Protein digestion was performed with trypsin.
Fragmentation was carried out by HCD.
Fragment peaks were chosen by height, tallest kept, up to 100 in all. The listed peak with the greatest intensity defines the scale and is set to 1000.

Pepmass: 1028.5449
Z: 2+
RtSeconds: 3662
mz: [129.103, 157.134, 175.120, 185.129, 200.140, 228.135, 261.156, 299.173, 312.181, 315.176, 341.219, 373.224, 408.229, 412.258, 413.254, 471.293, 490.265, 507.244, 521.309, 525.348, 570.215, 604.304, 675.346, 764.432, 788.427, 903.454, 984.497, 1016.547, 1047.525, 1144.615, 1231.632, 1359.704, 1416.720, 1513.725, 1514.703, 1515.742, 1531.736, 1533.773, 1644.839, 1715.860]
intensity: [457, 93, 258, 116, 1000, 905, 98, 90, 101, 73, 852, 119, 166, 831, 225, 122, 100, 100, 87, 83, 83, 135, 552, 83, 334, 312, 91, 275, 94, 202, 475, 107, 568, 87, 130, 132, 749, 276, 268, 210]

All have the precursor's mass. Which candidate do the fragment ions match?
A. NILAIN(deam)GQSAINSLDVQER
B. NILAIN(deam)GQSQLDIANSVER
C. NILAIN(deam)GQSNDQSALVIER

B, sequence NILAIN(deam)GQSQLDIANSVER. In terms of matched b and y ions, the counts are 12 for A, 18 for B and 12 for C.

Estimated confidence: 99%
Peak labels:
a2 200.140
b2 228.135
b3 341.219
b4 412.258
y14 1531.736
y13 1416.720
y6 675.346
y11 1231.632
y7 788.427
y8 903.454
y9 1016.547
y15 1644.839
y1 175.120
y16 1715.860
y10 1144.615
y5 604.304
y14-17 1514.703
internal-LA 185.129
y12 1359.704
y4 490.265
internal-LA-28 157.134
internal-IAN 299.173
y14-18 1513.725
b5 525.348